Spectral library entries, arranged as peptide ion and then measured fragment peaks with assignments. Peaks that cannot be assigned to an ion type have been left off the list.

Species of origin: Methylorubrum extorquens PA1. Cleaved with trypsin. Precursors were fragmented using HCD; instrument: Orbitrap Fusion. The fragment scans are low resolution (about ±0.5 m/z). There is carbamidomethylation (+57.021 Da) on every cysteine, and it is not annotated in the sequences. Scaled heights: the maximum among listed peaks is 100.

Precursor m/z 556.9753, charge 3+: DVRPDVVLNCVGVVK
129.17(17) y1-H2O
147.20(24) y1
246.18(10) y2
402.32(28) y4
468.24(10) b4
501.38(55) y5
661.40(52) y6
775.52(100) y7
776.43(27) y7 M+1
894.69(19) b8
Assignment confidence: probable
Close rivals: DVRPDVLVNCVGVVK (unlikely)